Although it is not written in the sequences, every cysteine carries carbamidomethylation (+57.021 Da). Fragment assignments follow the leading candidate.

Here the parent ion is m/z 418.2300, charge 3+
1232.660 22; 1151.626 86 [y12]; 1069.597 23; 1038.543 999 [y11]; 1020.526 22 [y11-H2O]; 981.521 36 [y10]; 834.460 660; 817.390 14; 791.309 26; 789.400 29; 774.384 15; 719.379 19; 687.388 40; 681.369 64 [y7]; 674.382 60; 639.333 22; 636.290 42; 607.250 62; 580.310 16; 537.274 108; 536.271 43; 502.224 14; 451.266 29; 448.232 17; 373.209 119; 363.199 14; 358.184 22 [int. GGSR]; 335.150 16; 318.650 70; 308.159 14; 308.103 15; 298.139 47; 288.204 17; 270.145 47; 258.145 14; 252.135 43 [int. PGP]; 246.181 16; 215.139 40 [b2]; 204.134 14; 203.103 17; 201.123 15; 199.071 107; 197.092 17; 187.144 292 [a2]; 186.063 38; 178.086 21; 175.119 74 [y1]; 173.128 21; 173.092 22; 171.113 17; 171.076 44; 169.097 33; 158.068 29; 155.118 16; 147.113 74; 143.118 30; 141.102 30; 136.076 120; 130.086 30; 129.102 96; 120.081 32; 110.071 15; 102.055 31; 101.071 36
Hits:
* TLGGSRPGPPTGR	probable, 90%
PTMs: none | Calculated monoisotopic mass: 1251.6684 Da | Bond coverage: 5 of 12 | Residues the ladder does not order: G4-R6, P7-G12

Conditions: The sample under study is from Nicotiana benthamiana. Conditions of this sample: material: leaf nuclear fractions and isolated Cajal bodies; extract: fluorescence-activated sorted nuclei and particles, crosslink reversed; method: label-free, Orbitrap Exploris 480, top20 HCD; pooled peak list. For digestion, trypsin was used. Note that fragments of known charge are reported as if singly charged.